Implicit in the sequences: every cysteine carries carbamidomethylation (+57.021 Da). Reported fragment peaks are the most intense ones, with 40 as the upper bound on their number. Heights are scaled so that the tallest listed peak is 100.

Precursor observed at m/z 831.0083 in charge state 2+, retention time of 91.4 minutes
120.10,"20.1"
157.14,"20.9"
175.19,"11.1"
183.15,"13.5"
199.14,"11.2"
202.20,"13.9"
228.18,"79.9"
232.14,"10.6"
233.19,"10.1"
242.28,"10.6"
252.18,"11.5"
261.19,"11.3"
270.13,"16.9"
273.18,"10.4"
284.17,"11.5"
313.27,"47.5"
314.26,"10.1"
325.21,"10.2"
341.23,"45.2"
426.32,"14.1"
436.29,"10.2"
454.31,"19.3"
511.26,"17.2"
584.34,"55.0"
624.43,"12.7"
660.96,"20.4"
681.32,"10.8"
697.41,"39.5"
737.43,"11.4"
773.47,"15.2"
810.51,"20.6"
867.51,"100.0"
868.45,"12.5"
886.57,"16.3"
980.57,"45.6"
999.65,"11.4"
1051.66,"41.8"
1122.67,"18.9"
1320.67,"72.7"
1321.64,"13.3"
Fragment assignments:
157.14  b2 or y1-H2O
175.19  y1
228.18  b3
232.14  y2
313.27  a4
341.23  b4
511.26  a6
584.34  y6
660.96  y14 2+
681.32  b8
697.41  y7
810.51  y8
867.51  y9
868.45  y9 M+1
980.57  y10
1051.66  y11
1122.67  y12
1320.67  y14
1321.64  y14 M+1
What it could be:
1. VGALPTAALGILPAAIGR (very high, 99%)
Mods: none; Chemical formula: C76H133N21O20; Calculated mass: 1660.0036 Da; Precursor mass error: -0.9 ppm; Explained intensity: 72%; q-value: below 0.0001

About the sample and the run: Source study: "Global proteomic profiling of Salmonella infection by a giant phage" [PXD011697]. Species of origin: Salmonella phage SPN3US. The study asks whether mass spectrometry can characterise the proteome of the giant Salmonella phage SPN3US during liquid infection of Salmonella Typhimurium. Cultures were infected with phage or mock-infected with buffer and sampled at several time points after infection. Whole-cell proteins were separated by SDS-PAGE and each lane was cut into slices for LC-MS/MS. Recorded for this sample: material: cells; medium: M9CA medium with glucose. Protease: trypsin. Instrument for these spectra: Orbitrap Fusion Lumos. Low-resolution MS/MS; allow 0.5 m/z on fragment masses.